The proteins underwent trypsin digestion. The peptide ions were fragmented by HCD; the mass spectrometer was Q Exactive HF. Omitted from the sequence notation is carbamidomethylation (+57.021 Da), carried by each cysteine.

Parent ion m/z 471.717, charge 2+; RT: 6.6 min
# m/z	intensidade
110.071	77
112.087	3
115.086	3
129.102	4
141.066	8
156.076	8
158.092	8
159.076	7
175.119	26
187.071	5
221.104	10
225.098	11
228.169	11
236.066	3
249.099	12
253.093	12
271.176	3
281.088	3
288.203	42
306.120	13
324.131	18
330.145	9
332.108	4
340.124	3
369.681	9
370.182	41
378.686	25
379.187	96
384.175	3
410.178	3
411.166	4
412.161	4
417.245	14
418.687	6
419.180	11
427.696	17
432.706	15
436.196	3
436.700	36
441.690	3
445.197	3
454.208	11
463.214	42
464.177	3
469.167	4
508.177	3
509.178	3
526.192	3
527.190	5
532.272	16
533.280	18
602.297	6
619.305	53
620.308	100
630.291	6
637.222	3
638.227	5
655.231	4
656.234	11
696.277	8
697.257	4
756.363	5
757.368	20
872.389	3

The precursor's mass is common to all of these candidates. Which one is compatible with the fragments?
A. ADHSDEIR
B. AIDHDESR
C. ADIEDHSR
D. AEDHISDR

Selected: A, ADHSDEIR. Matched b and y fragment ions: 13 for A, 2 for B, 5 for C and 2 for D.

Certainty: secure
Peak annotations: imm(H) = 110.071; y5 = 619.305; y2 = 288.203; y1 = 175.119; y6 2+ = 378.686; b3 = 324.131; y4 = 532.272; y3 = 417.245; b3-H2O = 306.120; y6-H2O 2+ = 369.681; y1-NH3 = 158.092; a2 = 159.076; y6 = 756.363; b2 = 187.071; b6 = 655.231; b4 = 411.166; internal SDE = 332.108; internal HSDE = 469.167; y7 2+ = 436.196; b5 = 526.192; internal DHS = 340.124; imm(R-NH3) = 112.087; b6-H2O = 637.222; y2-NH3 = 271.176; b5-H2O = 508.177